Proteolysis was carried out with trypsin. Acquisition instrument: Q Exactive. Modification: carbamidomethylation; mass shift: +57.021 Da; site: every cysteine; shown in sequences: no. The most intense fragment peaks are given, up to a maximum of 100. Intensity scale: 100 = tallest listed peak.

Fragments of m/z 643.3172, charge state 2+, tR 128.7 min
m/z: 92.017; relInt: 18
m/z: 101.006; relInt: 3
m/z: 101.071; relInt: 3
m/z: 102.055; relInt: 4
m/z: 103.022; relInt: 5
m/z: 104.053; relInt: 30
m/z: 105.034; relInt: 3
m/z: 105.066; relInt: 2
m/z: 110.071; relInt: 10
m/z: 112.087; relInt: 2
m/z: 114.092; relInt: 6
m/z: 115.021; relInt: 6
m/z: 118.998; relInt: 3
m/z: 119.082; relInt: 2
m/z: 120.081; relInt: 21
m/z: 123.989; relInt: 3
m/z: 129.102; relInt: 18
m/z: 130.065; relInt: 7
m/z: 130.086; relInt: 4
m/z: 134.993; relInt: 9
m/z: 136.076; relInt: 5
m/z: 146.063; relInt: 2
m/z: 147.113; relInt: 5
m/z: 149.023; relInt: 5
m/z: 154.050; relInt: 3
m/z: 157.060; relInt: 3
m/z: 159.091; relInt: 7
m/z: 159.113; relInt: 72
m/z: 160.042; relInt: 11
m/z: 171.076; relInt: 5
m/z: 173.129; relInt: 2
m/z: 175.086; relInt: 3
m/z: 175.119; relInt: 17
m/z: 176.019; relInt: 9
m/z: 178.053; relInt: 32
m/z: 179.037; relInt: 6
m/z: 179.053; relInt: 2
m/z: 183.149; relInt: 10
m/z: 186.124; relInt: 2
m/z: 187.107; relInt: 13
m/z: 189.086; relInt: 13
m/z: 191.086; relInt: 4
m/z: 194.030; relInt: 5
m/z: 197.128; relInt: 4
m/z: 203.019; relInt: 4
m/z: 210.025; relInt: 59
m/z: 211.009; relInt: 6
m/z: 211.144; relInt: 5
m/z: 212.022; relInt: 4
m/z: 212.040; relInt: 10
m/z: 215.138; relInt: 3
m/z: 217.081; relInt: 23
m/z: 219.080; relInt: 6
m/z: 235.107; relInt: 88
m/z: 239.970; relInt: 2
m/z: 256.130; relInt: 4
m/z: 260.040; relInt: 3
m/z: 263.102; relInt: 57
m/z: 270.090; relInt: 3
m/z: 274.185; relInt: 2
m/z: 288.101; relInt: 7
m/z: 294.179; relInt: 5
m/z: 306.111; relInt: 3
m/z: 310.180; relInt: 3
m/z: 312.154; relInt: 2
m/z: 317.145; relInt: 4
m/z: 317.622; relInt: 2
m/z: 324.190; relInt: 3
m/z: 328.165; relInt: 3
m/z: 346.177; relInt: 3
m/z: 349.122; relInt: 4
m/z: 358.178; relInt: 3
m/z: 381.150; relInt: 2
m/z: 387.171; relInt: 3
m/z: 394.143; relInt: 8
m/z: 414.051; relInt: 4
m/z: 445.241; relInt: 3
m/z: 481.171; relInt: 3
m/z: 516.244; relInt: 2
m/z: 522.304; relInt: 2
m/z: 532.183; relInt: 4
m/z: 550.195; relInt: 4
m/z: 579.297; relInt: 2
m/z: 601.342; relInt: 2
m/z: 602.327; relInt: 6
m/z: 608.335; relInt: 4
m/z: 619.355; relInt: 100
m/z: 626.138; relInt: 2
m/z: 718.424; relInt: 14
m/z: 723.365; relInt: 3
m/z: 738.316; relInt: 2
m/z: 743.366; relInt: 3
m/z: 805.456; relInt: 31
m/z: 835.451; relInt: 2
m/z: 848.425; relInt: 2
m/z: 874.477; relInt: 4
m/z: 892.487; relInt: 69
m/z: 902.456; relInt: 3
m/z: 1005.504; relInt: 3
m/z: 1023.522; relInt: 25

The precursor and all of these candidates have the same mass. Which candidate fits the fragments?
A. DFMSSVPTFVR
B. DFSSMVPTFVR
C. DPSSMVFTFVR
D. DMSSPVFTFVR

Choice A (DFMSSVPTFVR).

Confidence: near certain, 99%
Assigned peaks: 175.119 = y1+, 274.185 = y2+, 522.304 = y4+, 619.355 = y5+, 310.180 = y5++, 718.424 = y6+, 805.456 = y7+, 892.487 = y8+, 1023.522 = y9+, 263.102 = b2+, 394.143 = b3+, 481.171 = b4+, 601.342 = y5-H2O+, 602.327 = y5-NH3+, 874.477 = y8-H2O+, 550.195 = b5-H2O+, 235.107 = a2+, 159.113 = SV-CO internal, 187.107 = SV internal, 191.086 = MS-CO internal, 197.128 = VP internal, 219.080 = MS internal, 288.101 = MSS-H2O internal, 306.111 = MSS internal, 328.165 = PTF-H2O internal, 346.177 = PTF internal, 445.241 = VPTF internal, 104.053 = immonium M, 112.087 = immonium R-NH3, 120.081 = immonium F